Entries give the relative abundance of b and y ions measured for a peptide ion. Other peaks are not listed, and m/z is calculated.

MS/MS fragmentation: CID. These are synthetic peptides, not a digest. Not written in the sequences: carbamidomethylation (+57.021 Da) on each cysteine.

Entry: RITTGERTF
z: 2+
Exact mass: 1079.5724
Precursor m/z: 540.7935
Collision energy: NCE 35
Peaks
peak 166.086 I=11.4 = y1
peak 267.134 I=11.4 = y2
peak 270.192 I=8.6 = b2
peak 276.642 I=11.4 = y4 2+
peak 371.240 I=14.3 = b3
peak 406.201 I=14.3 = y7 2+
peak 407.730 I=100.0 = b7 2+
peak 423.235 I=45.7 = y3
peak 458.254 I=54.3 = b8 2+
peak 462.743 I=5.7 = y8 2+
peak 472.288 I=11.4 = b4
peak 529.309 I=14.3 = b5
peak 609.299 I=8.6 = y5
peak 658.352 I=68.6 = b6
peak 710.347 I=8.6 = y6
peak 811.394 I=31.4 = y7
peak 924.479 I=34.3 = y8

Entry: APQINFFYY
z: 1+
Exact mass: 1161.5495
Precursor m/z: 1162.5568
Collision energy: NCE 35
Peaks
peak 410.240 I=7.1 = b4
peak 492.213 I=5.1 = y3
peak 524.283 I=11.2 = b5
peak 639.281 I=2.0 = y4
peak 671.351 I=43.9 = b6
peak 753.324 I=3.1 = y5
peak 818.420 I=58.2 = b7
peak 866.408 I=6.1 = y6
peak 981.483 I=100.0 = b8
peak 994.467 I=9.2 = y7
peak 1091.520 I=4.1 = y8

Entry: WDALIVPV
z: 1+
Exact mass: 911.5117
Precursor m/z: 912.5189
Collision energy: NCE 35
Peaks
peak 486.235 I=3.0 = b4
peak 540.376 I=3.0 = y5
peak 599.319 I=14.0 = b5
peak 698.387 I=100.0 = b6
peak 795.440 I=1.0 = b7

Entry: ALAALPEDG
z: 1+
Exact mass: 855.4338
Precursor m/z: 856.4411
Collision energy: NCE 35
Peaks
peak 256.166 I=1.0 = b3
peak 327.203 I=10.0 = b4
peak 417.162 I=100.0 = y4
peak 440.287 I=30.0 = b5
peak 530.246 I=14.0 = y5
peak 537.340 I=3.0 = b6
peak 601.283 I=6.0 = y6
peak 666.382 I=7.0 = b7
peak 672.320 I=11.0 = y7
peak 781.409 I=22.0 = b8
peak 785.404 I=4.0 = y8

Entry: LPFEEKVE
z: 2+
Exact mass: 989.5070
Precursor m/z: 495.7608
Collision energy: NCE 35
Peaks
peak 148.060 I=2.0 = y1
peak 211.144 I=5.0 = b2
peak 247.129 I=3.0 = y2
peak 358.213 I=2.0 = b3
peak 375.224 I=2.0 = y3
peak 390.692 I=16.0 = y6 2+
peak 422.234 I=5.0 = b7 2+
peak 439.219 I=100.0 = y7 2+
peak 487.255 I=23.0 = b4
peak 504.266 I=6.0 = y4
peak 616.298 I=2.0 = b5
peak 633.309 I=11.0 = y5
peak 744.393 I=5.0 = b6
peak 780.377 I=24.0 = y6
peak 843.461 I=6.0 = b7
peak 877.430 I=6.0 = y7

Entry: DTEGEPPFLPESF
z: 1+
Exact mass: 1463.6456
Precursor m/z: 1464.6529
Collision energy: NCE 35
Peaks
peak 479.214 I=2.0 = y4
peak 592.298 I=3.0 = y5
peak 629.241 I=1.0 = b6
peak 836.419 I=3.0 = y7
peak 873.362 I=8.0 = b8
peak 933.472 I=100.0 = y8
peak 986.447 I=95.0 = b9
peak 1062.514 I=2.0 = y9
peak 1119.536 I=6.0 = y10
peak 1212.542 I=7.0 = b11
peak 1248.578 I=1.0 = y11
peak 1299.574 I=9.0 = b12
peak 1349.626 I=4.0 = y12

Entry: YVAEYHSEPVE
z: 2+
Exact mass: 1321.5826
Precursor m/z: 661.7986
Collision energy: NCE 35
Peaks
peak 247.129 I=2.0 = y2
peak 263.139 I=23.0 = b2
peak 334.176 I=3.0 = b3
peak 344.182 I=57.0 = y3
peak 382.174 I=3.0 = b6 2+
peak 425.690 I=2.0 = b7 2+
peak 430.693 I=14.0 = y7 2+
peak 463.219 I=5.0 = b4
peak 473.224 I=3.0 = y4
peak 490.211 I=2.0 = b8 2+
peak 495.214 I=5.0 = y8 2+
peak 530.733 I=30.0 = y9 2+
peak 538.738 I=40.0 = b9 2+
peak 560.256 I=8.0 = y5
peak 580.267 I=10.0 = y10 2+
peak 588.272 I=99.0 = b10 2+
peak 626.282 I=23.0 = b5
peak 697.315 I=8.0 = y6
peak 763.341 I=8.0 = b6
peak 850.373 I=2.0 = b7
peak 860.378 I=15.0 = y7
peak 979.416 I=100.0 = b8
peak 989.421 I=11.0 = y8
peak 1060.458 I=96.0 = y9
peak 1076.468 I=10.0 = b9
peak 1159.527 I=3.0 = y10
peak 1175.537 I=34.0 = b10

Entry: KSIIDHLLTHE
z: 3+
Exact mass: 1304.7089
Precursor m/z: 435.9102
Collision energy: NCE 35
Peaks
peak 148.060 I=5.0 = y1
peak 285.119 I=5.0 = y2
peak 306.671 I=3.0 = y5 2+
peak 329.218 I=2.0 = b3
peak 347.698 I=7.0 = b6 2+
peak 375.201 I=15.0 = y6 2+
peak 386.167 I=6.0 = y3
peak 404.240 I=8.0 = b7 2+
peak 460.782 I=1.0 = b8 2+
peak 489.256 I=6.0 = y8 2+
peak 499.251 I=24.0 = y4
peak 511.306 I=1.0 = b9 2+
peak 545.798 I=16.0 = y9 2+
peak 557.329 I=8.0 = b5
peak 579.835 I=17.0 = b10 2+
peak 589.314 I=100.0 = y10 2+
peak 612.335 I=15.0 = y5
peak 694.388 I=7.0 = b6
peak 749.394 I=1.0 = y6
peak 864.421 I=2.0 = y7
peak 977.505 I=1.0 = y8

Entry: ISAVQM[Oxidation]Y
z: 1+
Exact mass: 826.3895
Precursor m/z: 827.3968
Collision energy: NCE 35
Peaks
peak 272.160 I=4.0 = b3
peak 329.117 I=37.0 = y2
peak 371.229 I=16.0 = b4
peak 457.175 I=100.0 = y3
peak 499.287 I=53.0 = b5
peak 556.244 I=39.0 = y4
peak 627.281 I=62.0 = y5
peak 646.323 I=94.0 = b6
peak 714.313 I=14.0 = y6

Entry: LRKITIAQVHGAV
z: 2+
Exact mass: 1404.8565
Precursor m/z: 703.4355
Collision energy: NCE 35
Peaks
peak 246.145 I=1.0 = y3
peak 270.192 I=2.0 = b2
peak 341.188 I=1.0 = y7 2+
peak 383.204 I=16.0 = y4
peak 398.287 I=3.0 = b3
peak 482.272 I=5.0 = y5
peak 511.371 I=7.0 = b4
peak 512.337 I=4.0 = b9 2+
peak 568.843 I=4.0 = y11 2+
peak 580.867 I=75.0 = b10 2+
peak 609.378 I=39.0 = b11 2+
peak 610.331 I=7.0 = y6
peak 612.419 I=3.0 = b5
peak 644.896 I=100.0 = b12 2+
peak 646.893 I=6.0 = y12 2+
peak 681.368 I=26.0 = y7
peak 725.503 I=9.0 = b6
peak 794.452 I=1.0 = y8
peak 796.540 I=6.0 = b7
peak 895.500 I=5.0 = y9
peak 924.599 I=14.0 = b8
peak 1023.667 I=32.0 = b9
peak 1136.679 I=5.0 = y11

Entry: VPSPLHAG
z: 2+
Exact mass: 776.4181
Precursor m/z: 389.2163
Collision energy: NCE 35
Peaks
peak 147.076 I=1.0 = y2
peak 197.128 I=20.0 = b2
peak 284.160 I=5.0 = b3
peak 291.156 I=14.0 = y6 2+
peak 316.182 I=5.0 = b6 2+
peak 339.682 I=100.0 = y7 2+
peak 351.700 I=6.0 = b7 2+
peak 381.213 I=14.0 = b4
peak 494.297 I=9.0 = b5
peak 581.304 I=25.0 = y6
peak 631.356 I=3.0 = b6
peak 678.357 I=9.0 = y7

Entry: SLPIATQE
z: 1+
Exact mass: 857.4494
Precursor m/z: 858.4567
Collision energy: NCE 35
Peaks
peak 276.119 I=2.0 = y2
peak 298.176 I=1.0 = b3
peak 377.167 I=4.0 = y3
peak 411.260 I=2.0 = b4
peak 448.204 I=8.0 = y4
peak 482.297 I=8.0 = b5
peak 583.345 I=19.0 = b6
peak 658.341 I=100.0 = y6
peak 711.404 I=17.0 = b7